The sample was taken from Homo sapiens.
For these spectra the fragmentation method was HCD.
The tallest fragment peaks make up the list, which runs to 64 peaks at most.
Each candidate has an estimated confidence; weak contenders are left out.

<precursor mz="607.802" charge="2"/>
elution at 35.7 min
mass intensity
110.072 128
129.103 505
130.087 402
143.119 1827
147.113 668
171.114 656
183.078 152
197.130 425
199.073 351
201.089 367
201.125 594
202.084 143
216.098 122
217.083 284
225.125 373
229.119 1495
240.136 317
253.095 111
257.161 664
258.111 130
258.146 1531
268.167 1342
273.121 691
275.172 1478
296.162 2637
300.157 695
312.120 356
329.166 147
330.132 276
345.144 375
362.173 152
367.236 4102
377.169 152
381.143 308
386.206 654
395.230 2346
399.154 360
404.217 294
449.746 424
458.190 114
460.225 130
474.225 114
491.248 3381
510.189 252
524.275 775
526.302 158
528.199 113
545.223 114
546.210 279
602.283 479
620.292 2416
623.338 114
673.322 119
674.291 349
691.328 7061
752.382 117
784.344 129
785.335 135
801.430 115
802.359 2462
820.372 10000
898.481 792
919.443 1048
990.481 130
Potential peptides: {"(-17.03)-QLAVEAESEQK": "confident, 99%"}
Modified residues: cyclisation to pyroglutamate on the N-terminus; Molecular formula: C51H83N13O21; Bond coverage: 9 of 10; Protein match: Coatomer subunit beta' (COPB2, P35606); Observed mass: 1213.589 Da
Matched peaks:
mz,ion
129.103,y1-H2O
130.087,y1-NH3
143.119,internal AV-CO
147.113,y1
171.114,internal AV
183.078,internal EA-H2O
197.130,a2
199.073,internal ES-H2O
201.089,internal EA
201.125,internal VE-CO
217.083,internal ES
225.125,b2
229.119,internal VE
257.161,y2-H2O
258.111,internal EQ
258.146,y2-NH3
268.167,a3
275.172,y2
296.162,b3
300.157,internal AVE
312.120,internal EAE-H2O
330.132,internal EAE
345.144,internal SEQ
367.236,a4
386.206,y3-H2O
395.230,b4
404.217,y3
460.225,y8²⁺
474.225,y4-NH3
491.248,y4
524.275,b5
602.283,y5-H2O
620.292,y5
673.322,y6-H2O
691.328,y6
802.359,y7-H2O
820.372,y7
919.443,y8
990.481,y9